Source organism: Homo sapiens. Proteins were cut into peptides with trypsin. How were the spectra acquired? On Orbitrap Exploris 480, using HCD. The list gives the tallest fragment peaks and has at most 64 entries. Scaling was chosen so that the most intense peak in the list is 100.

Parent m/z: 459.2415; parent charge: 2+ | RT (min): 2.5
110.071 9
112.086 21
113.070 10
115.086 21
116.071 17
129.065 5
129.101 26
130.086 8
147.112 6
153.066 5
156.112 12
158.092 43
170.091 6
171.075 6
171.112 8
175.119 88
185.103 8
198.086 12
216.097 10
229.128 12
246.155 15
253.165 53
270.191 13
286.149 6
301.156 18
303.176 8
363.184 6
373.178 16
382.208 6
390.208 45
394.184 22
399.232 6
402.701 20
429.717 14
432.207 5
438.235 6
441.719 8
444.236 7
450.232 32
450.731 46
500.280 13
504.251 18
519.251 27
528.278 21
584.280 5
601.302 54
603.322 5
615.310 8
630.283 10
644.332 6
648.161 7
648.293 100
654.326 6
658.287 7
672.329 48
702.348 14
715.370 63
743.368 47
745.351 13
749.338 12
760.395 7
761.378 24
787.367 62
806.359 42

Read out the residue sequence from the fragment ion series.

The neutral mass calculated from the precursor m/z 459.2415 and charge 2+ is 916.468 Da.

The y ladder begins at 19.018 (water plus a proton) and is read from the C-terminus:
y1 175.119: +156.101 = R
y2 246.155: +71.036 = A
y3 303.176: +57.021 = G
y4 390.208: +87.032 = S
y5 519.251: +129.043 = E
y6 648.293: +129.042 = E
Intact peptide (MH+) less the final y ion: 269.18 = perhaps L/I + R (order unknown)

In the b series, reading runs from the N-terminus and begins at a proton (1.007):
b2 270.191: +269.184 = perhaps L/I + R (order unknown)
b3 399.232: +129.041 = E
b4 528.278: +129.046 = E
b5 615.310: +87.032 = S
b6 672.329: +57.019 = G
b7 743.368: +71.039 = A
From the last b ion to the whole peptide (MH+, less water): 156.10 = R

What the steps support is <269.184>EESGAR; they leave the rest open.

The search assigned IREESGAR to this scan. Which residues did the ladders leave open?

IR accounts for the 269.184 gap (calc. 269.185).
Calculated mass 916.473 Da; observed 916.468 Da.

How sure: near certain, 99%
Assigned peaks:
- 112.086: R-NH3 immonium
- 129.065: int(GA)
- 158.092: y1-NH3
- 175.119: y1
- 198.086: int(SGA-H2O)
- 216.097: int(SGA)
- 229.128: y2-NH3
- 246.155: y2
- 253.165: b2-NH3
- 270.191: b2
- 286.149: y3-NH3
- 303.176: y3
- 363.184: b7-H2O++
- 373.178: y4-NH3
- 382.208: b3-NH3
- 390.208: y4
- 394.184: y7-NH3++
- 399.232: b3
- 402.701: y7++
- 450.232: prec-H2O++
- 450.731: prec-NH3++
- 500.280: a4
- 519.251: y5
- 528.278: b4
- 615.310: b5
- 630.283: y6-H2O
- 644.332: a6
- 648.293: y6
- 672.329: b6
- 715.370: a7
- 743.368: b7
- 787.367: y7-NH3